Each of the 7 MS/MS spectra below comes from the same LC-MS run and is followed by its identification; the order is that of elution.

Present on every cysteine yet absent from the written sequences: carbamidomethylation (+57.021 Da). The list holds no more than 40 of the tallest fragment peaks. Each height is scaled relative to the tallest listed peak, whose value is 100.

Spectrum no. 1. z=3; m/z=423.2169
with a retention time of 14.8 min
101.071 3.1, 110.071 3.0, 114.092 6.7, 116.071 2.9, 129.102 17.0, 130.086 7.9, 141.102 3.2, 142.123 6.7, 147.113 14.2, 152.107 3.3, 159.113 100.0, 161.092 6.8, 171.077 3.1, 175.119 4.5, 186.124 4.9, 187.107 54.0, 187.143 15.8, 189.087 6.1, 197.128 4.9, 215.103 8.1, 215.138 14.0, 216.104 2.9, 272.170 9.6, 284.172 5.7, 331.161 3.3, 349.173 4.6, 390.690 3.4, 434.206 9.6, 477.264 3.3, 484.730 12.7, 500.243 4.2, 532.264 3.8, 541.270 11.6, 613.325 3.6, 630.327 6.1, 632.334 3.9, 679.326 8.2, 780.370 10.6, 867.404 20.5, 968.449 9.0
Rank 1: SVLTSTSDKSDK [very strong, 99%]
Chemical formula: C51H90N14O23
Calculated monoisotopic mass: 1266.6303 Da
Explained intensity: 81%
Protein match: DUF7798 domain-containing protein (AXG93_2651s1210, A0A176WKM9)
Residues: 400-411
Observed mass: 1266.629 Da
Annotation:
147.113 y1
349.173 y3
477.264 y4
679.326 y6
780.370 y7
390.690 y7^2+
867.404 y8
434.206 y8^2+
968.449 y9
484.730 y9^2+
541.270 y10^2+
187.107 b2
129.102 y1-18
130.086 y1-17
331.161 y3-18
532.264 y10-18^2+
159.113 a2
161.092 int TS-28
171.077 int TS-18
187.143 int LT-28
189.087 int TS
197.128 int LT-18
215.138 int LT

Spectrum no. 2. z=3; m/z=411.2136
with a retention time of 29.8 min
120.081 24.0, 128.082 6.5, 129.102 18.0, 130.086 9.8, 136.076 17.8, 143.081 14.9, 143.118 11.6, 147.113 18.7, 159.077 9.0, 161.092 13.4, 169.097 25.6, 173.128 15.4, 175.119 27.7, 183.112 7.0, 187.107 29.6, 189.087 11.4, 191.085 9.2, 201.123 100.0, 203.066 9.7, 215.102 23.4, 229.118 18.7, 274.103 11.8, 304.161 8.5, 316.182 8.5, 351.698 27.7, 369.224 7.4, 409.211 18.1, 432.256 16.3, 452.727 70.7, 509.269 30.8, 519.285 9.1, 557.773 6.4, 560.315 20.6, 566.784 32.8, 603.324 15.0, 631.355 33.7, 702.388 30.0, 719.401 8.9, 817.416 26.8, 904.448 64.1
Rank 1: VDISDAAQKER [very strong, 99%]
Chemical formula: C50H86N16O20
Calculated monoisotopic mass: 1230.6204 Da
Explained intensity: 75%
Observed mass: 1230.619 Da
Annotation:
175.119 y1
304.161 y2
432.256 y3
560.315 y4
631.355 y5
316.182 y5^2+
702.388 y6
351.698 y6^2+
817.416 y7
409.211 y7^2+
904.448 y8
452.727 y8^2+
509.269 y9^2+
566.784 y10^2+
215.102 b2
557.773 y10-18^2+
187.107 a2
143.081 int AA
173.128 int IS-28
183.112 int IS-18
201.123 int IS
203.066 int SD
229.118 int DI
274.103 int SDA

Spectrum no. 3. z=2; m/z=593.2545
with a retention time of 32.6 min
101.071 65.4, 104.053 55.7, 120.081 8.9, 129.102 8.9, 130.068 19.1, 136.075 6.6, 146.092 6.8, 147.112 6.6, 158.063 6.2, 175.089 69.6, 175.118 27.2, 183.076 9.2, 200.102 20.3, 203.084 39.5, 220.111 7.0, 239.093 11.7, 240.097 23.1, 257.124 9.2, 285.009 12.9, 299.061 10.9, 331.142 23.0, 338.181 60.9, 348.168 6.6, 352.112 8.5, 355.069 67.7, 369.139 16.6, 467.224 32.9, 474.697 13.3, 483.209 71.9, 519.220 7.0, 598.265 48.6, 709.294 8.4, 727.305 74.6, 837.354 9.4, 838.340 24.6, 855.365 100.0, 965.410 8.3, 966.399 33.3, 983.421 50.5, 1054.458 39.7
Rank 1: MAQQEMEYR [very strong, 99%]
Chemical formula: C48H76N14O17S2
Calculated monoisotopic mass: 1184.4954 Da
Explained intensity: 78%
Observed mass: 1184.494 Da
Annotation:
175.118 y1
338.181 y2
467.224 y3
598.265 y4
727.305 y5
855.365 y6
983.421 y7
1054.458 y8
203.084 b2
331.142 b3
709.294 y5-18
837.354 y6-18
838.340 y6-17
965.410 y7-18
966.399 y7-17
483.209 y7-18^2+
519.220 y8-17^2+
175.089 a2
200.102 int AQ
257.124 int QQ
101.071 Imm-Q
104.053 Imm-M
136.075 Imm-Y

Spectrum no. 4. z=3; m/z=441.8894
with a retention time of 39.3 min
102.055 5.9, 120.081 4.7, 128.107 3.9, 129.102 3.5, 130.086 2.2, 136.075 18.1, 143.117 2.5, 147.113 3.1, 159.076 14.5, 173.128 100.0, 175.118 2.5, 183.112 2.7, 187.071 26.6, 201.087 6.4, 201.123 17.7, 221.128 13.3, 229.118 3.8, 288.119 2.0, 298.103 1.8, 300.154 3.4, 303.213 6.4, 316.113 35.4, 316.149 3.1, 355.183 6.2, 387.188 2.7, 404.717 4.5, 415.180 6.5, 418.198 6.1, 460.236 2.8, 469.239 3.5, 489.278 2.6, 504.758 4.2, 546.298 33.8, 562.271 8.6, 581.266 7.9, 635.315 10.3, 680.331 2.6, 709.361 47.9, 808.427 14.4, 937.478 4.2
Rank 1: SLDAEVYGADRK [very strong, 99%]
Chemical formula: C56H90N16O21
Calculated monoisotopic mass: 1322.6466 Da
Explained intensity: 88%
Protein match: Pyruvate dehydrogenase E1 component subunit alpha (AXG93_2556s1140, A0A176VEE8)
Residues: 383-394
Observed mass: 1322.646 Da
Annotation:
147.113 y1
303.213 y2
489.278 y4
546.298 y5
709.361 y6
355.183 y6^2+
808.427 y7
404.717 y7^2+
937.478 y8
469.239 y8^2+
504.758 y9^2+
562.271 y10^2+
201.123 b2
316.149 b3
387.188 b4
129.102 y1-18
130.086 y1-17
460.236 y8-18^2+
183.112 b2-18
173.128 a2
159.076 int DA-28
187.071 int DA
201.087 int AE
229.118 int LD
298.103 int DAE-18
300.154 int LDA
316.113 int DAE
415.180 int DAEV
102.055 Imm-E
136.075 Imm-Y

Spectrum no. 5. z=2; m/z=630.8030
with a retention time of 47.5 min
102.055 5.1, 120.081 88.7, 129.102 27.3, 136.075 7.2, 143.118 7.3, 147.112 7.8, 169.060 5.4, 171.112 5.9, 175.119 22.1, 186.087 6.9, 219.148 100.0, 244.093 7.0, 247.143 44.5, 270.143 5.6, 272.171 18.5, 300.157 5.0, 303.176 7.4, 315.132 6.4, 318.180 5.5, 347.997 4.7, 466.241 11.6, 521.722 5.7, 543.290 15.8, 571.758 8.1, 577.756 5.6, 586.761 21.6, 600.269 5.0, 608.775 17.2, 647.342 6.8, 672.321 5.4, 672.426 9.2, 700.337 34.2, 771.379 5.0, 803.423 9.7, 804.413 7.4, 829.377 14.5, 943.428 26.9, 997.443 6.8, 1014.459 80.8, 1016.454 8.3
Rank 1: FVANEAYYQR [very strong, 99%]
Chemical formula: C58H81N15O17
Calculated monoisotopic mass: 1259.5935 Da
Explained intensity: 70%
Observed mass: 1259.591 Da
Annotation:
175.119 y1
303.176 y2
466.241 y3
700.337 y5
829.377 y6
943.428 y7
1014.459 y8
247.143 b2
318.180 b3
997.443 y8-17
219.148 a2
143.118 int VA-28
171.112 int VA
186.087 int AN
244.093 int NE
315.132 int ANE
102.055 Imm-E
120.081 Imm-F
136.075 Imm-Y

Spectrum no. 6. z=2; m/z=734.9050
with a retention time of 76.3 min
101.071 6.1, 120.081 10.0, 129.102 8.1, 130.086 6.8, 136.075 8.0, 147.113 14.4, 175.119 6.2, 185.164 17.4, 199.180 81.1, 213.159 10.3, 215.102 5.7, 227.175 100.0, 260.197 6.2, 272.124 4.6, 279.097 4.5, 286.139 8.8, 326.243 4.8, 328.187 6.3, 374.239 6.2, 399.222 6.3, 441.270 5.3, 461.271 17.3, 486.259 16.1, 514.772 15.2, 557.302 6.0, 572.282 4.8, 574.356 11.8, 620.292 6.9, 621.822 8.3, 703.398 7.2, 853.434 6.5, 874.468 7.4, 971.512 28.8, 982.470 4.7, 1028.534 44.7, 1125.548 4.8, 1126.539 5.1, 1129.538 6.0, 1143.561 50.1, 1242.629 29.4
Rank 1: LLVDGPGNELSNIK [very strong, 99%]
Chemical formula: C64H109N17O22
Calculated monoisotopic mass: 1467.7933 Da
Explained intensity: 87%
Protein match: Uncharacterized protein (AXG93_3818s1270, A0A176VGT0)
Residues: 664-677
Observed mass: 1467.795 Da
Annotation:
147.113 y1
260.197 y2
374.239 y3
461.271 y4
574.356 y5
703.398 y6
874.468 y8
971.512 y9
486.259 y9^2+
1028.534 y10
514.772 y10^2+
1143.561 y11
572.282 y11^2+
1242.629 y12
621.822 y12^2+
227.175 b2
326.243 b3
441.270 b4
129.102 y1-18
130.086 y1-17
1125.548 y11-18
1126.539 y11-17
199.180 a2
185.164 int LV-28
213.159 int LV
215.102 int VD
272.124 int VDG
328.187 int LVD

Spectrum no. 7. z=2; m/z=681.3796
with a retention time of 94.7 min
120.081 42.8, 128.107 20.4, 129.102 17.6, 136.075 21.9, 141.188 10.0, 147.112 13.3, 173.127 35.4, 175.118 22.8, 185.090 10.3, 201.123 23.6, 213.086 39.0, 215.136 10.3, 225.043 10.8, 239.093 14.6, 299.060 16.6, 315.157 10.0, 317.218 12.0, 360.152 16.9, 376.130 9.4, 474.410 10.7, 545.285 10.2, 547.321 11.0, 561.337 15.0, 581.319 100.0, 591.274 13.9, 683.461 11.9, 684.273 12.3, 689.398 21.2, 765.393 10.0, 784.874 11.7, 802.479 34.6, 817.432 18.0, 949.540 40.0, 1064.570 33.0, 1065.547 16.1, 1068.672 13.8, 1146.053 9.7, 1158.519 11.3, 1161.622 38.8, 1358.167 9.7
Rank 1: VTPDFIQMLGLK [very strong, 99%]
Chemical formula: C63H104N14O17S
Calculated monoisotopic mass: 1360.7425 Da
Explained intensity: 61%
Observed mass: 1360.745 Da
Annotation:
147.112 y1
317.218 y3
561.337 y5
689.398 y6
802.479 y7
949.540 y8
1064.570 y9
1161.622 y10
581.319 y10^2+
201.123 b2
129.102 y1-18
173.127 a2
185.090 int PD-28
213.086 int PD
360.152 int PDF
120.081 Imm-F

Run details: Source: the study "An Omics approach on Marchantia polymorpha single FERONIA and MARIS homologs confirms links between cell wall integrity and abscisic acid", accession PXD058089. The material is from Marchantia polymorpha. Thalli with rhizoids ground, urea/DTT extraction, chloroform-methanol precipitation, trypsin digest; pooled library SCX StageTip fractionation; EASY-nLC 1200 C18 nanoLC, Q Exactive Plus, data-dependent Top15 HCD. Sample details: run type: fraction series; material: thallus with rhizoids; pooled conditions: Tak-1, Tak-2, Mpfer-1, Mpmri-1; extract: strong cation exchange fractionation; fraction: SCX fraction 6. Digestion was done with trypsin. Peptides were fragmented with HCD and the spectra were recorded on Q Exactive Plus.